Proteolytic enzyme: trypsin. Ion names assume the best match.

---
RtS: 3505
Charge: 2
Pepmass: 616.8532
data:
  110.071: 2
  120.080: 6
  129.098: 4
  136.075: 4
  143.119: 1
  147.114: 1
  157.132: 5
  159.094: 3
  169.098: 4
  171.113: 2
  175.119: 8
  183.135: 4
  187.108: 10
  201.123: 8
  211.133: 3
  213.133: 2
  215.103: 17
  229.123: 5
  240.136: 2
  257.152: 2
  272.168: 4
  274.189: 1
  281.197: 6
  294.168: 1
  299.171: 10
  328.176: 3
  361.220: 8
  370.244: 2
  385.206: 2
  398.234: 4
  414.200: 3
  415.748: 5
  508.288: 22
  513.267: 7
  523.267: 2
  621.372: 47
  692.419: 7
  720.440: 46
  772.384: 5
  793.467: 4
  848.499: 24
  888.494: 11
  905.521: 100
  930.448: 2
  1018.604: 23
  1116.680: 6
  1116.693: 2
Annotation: 120.08 F immonium, 143.12 internal-IG-CO, 171.11 internal-IG, 175.12 y1, 187.11 a2, 215.10 b2, 274.19 y2, 299.17 internal-IGQ, 361.22 y3, 385.21 b4, 414.20 internal-DIGQ, 415.75 y7-H2O 2+, 508.29 y4, 513.27 b5, 621.37 y5, 720.44 y6, 848.50 y7, 888.49 y8-NH3, 905.52 y8, 1018.60 y9
Proposed peptides:
1. VDIGQVIFSVR (very high)
Modified residues: none; Chemical formula: C56H93N15O16; Monoisotopic mass: 1231.6925 Da; Precursor mass error: -0.5 ppm; Cleavages seen: 9 of 10; Measured neutral mass: 1231.692 Da; Order not fixed by the main ion series: V1-D2